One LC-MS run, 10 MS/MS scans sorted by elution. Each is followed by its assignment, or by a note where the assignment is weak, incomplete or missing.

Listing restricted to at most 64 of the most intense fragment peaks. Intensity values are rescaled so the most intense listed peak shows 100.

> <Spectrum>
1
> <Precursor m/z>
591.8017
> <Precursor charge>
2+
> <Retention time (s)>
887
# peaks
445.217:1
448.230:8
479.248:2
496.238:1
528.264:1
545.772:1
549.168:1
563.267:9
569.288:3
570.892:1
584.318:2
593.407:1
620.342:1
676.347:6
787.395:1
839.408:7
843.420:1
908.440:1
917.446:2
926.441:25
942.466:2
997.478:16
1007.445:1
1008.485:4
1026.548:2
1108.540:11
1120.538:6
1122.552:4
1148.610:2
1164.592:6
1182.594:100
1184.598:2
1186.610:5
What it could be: {"(+57.02)-KASYLDC(+57.02)IR": 0.50, "K(+57.02)ASYLDC(+57.02)IR": 0.40}
Ion assignments (first sequence):
- 448.230: y3
- 563.267: y4
- 620.342: b5
- 676.347: y5
- 839.408: y6
- 926.441: y7
- 997.478: y8
- 1008.485: b8
- 1182.594: precursor

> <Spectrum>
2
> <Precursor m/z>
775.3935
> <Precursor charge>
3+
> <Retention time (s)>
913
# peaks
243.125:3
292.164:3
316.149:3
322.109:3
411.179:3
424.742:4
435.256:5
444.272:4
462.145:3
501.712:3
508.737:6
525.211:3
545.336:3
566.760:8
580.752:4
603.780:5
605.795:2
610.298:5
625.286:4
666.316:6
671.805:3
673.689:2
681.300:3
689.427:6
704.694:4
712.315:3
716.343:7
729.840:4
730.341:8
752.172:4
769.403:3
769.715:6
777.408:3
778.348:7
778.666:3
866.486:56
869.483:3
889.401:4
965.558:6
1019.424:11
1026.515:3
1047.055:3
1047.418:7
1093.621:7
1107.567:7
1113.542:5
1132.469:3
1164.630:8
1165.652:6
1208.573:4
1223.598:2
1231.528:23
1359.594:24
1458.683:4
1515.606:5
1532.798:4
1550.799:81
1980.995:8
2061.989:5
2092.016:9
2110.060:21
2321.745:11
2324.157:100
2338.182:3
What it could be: {"VDEYKDC(+57.02)HLAQVPSHTVVAR": 0.85, "another sequence or form": 0.15}
Ion assignments:
- 316.149: a3
- 411.179: int. C(+57.02)HL
- 424.742: y8-18^2
- 545.336: y5
- 580.752: b9^2
- 729.840: b12^2
- 769.715: precursor-17^3
- 866.486: y8
- 965.558: y9
- 1019.424: a8
- 1047.418: b8
- 1093.621: y10
- 1164.630: y11
- 1231.528: b10
- 1359.594: b11
- 1458.683: b12
- 1980.995: y17
- 2061.989: b18-17
- 2092.016: y18-18
- 2110.060: y18

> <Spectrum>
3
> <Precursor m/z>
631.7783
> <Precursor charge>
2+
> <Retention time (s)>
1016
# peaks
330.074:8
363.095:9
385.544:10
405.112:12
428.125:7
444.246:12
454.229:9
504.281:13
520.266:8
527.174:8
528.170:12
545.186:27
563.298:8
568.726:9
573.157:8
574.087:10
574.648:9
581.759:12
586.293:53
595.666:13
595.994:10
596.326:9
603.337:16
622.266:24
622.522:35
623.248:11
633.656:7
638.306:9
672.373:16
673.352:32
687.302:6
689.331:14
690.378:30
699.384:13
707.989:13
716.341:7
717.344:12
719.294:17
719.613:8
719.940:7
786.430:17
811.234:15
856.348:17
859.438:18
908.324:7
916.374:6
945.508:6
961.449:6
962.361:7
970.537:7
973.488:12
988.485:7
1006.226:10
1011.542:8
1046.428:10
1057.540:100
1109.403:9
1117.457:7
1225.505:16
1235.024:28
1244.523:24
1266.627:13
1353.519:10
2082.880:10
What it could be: {"C(+57.02)DEWS(-18.01)VNSVGK": 0.15, "C(+57.02)D(-18.01)EWSVNSVGK": 0.10, "C(+57.02)DE(-18.01)WSVNSVGK": 0.10, "another sequence or form": 0.65}
Ion assignments (first sequence):
- 405.112: b3
- 504.281: y5
- 603.337: y6
- 672.373: y7

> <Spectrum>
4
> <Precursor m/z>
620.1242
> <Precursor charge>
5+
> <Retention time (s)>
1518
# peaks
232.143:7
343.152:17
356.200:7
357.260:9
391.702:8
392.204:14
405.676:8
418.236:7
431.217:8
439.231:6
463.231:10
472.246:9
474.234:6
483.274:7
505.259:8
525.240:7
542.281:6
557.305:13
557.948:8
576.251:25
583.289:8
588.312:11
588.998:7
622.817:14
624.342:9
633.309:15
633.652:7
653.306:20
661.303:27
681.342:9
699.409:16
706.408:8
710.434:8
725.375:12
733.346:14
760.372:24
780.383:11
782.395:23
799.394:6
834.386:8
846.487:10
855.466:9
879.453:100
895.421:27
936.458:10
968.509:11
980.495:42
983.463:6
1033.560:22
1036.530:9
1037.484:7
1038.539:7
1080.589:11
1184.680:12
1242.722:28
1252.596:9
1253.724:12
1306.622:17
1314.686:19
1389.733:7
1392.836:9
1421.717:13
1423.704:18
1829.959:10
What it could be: {"ALSDHHVYLEGT(-18.01)LLKPNM(+15.99)VTPGHAC(+57.02)PIK": 0.20, "ALSDHHVYLEGT(-18.01)LLKP(+15.99)NMVTPGHAC(+57.02)PIK": 0.10, "another sequence or form": 0.70}
Ion assignments (first sequence):
- 391.702: y7^2
- 583.289: b10^2
- 588.312: y5
- 624.342: b17^3
- 633.309: a6
- 653.306: b12^2
- 661.303: b6
- 725.375: y6
- 760.372: b7
- 782.395: y7
- 879.453: y8
- 980.495: y9
- 1036.530: b9

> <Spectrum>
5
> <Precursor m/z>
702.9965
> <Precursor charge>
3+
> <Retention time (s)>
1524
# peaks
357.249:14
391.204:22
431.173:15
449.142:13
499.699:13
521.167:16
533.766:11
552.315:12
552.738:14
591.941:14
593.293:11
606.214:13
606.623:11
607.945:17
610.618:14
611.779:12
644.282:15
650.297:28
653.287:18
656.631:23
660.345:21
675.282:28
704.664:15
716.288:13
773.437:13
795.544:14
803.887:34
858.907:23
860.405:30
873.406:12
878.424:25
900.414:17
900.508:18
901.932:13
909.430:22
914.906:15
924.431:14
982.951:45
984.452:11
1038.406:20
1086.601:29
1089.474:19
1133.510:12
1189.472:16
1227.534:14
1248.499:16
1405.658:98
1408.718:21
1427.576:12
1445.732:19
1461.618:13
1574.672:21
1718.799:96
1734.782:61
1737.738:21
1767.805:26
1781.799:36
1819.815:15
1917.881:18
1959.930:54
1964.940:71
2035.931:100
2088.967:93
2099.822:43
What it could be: {"AAFTE(-18.01)C(+57.02)C(+57.02)QAADKAAC(+57.02)LLPK": 0.35, "another sequence or form": 0.65}
Ion assignments:
- 357.249: y3
- 391.204: b4
- 431.173: int. C(+57.02)QAA
- 606.623: y16^3
- 858.907: y15^2
- 900.414: y16-18^2
- 909.430: y16^2
- 982.951: y17^2
- 1086.601: y10
- 1445.732: y13
- 1964.940: y17
- 2035.931: y18

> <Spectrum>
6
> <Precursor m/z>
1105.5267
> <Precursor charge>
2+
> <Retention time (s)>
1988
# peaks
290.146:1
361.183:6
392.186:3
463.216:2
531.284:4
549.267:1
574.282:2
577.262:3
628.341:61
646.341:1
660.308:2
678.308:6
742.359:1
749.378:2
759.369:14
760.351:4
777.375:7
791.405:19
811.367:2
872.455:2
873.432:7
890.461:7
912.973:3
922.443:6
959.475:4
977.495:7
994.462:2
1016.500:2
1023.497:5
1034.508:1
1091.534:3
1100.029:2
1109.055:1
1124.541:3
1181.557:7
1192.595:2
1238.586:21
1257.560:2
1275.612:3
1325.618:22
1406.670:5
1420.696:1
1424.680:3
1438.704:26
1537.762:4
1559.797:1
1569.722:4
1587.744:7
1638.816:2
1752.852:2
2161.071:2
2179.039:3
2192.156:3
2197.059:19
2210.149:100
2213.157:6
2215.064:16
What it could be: no peptide assigned

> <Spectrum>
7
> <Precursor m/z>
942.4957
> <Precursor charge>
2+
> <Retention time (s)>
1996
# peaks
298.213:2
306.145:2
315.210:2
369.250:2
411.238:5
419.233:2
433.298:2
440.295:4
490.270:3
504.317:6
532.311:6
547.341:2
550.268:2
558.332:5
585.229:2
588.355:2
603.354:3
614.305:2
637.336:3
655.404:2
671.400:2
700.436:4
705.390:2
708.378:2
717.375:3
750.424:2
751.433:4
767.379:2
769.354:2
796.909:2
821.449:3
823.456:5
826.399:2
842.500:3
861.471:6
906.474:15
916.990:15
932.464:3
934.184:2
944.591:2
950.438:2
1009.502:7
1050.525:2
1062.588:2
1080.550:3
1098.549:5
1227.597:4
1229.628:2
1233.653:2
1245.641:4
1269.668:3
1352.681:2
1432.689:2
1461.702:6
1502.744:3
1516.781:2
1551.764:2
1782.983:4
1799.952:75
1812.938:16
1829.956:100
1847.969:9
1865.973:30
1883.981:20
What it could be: {"ALLAYAFALAGNQDK(+162.05)R": 0.40, "another sequence or form": 0.60}
Ion assignments:
- 298.213: b3
- 369.250: b4
- 504.317: a5
- 532.311: b5
- 603.354: b6
- 750.424: b7
- 821.449: b8
- 950.438: y7
- 1062.588: b11
- 1352.681: y11
- 1812.938: y15
- 1883.981: precursor

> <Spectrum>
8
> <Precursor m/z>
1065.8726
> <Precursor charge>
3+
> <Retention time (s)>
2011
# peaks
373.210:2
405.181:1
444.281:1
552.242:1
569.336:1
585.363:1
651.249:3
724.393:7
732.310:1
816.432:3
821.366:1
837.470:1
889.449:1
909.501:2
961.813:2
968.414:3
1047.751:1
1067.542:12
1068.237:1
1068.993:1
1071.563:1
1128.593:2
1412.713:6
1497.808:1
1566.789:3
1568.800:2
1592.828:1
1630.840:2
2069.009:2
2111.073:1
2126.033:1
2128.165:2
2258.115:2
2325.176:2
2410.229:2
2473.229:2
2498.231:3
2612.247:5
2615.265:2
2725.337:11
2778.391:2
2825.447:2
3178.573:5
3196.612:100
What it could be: no peptide assigned

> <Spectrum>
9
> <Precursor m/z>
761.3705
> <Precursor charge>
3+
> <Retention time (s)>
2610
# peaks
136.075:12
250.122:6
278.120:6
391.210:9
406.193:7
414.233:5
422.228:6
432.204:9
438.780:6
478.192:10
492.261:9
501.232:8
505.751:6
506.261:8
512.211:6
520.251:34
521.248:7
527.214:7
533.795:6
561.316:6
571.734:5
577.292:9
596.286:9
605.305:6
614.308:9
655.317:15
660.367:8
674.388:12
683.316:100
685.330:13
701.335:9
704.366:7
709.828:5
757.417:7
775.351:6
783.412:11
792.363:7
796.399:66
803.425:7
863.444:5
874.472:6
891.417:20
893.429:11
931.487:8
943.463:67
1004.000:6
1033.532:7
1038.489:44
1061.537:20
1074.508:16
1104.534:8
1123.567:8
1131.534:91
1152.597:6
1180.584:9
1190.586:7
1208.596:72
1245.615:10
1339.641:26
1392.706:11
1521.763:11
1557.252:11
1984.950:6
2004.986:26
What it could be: {"NYAEAKDVFLGMFLYE(-18.01)YAR": 0.50, "another sequence or form": 0.50}
Ion assignments:
- 136.075: Y immonium
- 250.122: a2
- 391.210: y3-18
- 414.233: int. AKDV
- 478.192: b4
- 520.251: y4
- 596.286: b11-17^2
- 683.316: y5
- 796.399: y6
- 891.417: b8
- 943.463: y7
- 1038.489: b9
- 1074.508: y8
- 1131.534: y9
- 1190.586: b11-18
- 1208.596: b11
- 1339.641: b12
- 2004.986: y17

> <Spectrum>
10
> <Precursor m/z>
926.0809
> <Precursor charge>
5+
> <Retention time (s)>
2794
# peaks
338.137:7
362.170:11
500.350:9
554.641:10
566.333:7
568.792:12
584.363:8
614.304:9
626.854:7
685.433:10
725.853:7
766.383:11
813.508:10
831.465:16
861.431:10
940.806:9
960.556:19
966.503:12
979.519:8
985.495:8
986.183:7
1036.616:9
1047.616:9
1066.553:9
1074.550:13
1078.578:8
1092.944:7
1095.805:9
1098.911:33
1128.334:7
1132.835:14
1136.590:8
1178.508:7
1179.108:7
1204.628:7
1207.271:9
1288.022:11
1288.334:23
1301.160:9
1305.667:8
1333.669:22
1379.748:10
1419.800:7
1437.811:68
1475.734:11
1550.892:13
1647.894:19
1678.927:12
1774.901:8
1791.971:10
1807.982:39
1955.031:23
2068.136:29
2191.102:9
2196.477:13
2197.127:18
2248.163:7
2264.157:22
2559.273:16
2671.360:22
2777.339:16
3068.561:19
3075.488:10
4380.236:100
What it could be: {"VFDEFKPLVEEPQNLIKQNC(+57.02)ELFEQLGEYKFQNALLVR with an M+1 precursor": 0.55, "VFDEFKPLVEEPQN(+0.98)LIKQNC(+57.02)ELFEQLGEYKFQNALLVR": 0.20, "VFDEFKPLVEEPQNLIKQN(+0.98)C(+57.02)ELFEQLGEYKFQNALLVR": 0.05, "VFDEFKPLVEEPQ(+0.98)NLIKQNC(+57.02)ELFEQLGEYKFQNALLVR": 0.05, "another sequence or form": 0.15}
Ion assignments (first sequence):
- 362.170: b3
- 500.350: y4
- 566.333: int. PQNLI
- 685.433: y6
- 766.383: b6
- 813.508: y7
- 831.465: y14-17^2
- 960.556: y8
- 1179.108: y19^2
- 1204.628: b10
- 1305.667: a11
- 1333.669: b11
- 1419.800: y12-18
- 1437.811: y12
- 1550.892: y13
- 1678.927: y14
- 1807.982: y15
- 1955.031: y16
- 2068.136: y17
- 2197.127: y18
- 2671.360: b22
- 3075.488: b25

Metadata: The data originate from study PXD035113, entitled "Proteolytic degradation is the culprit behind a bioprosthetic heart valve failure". Sample origin: Homo sapiens. The protease used was trypsin. Spectra from maXis.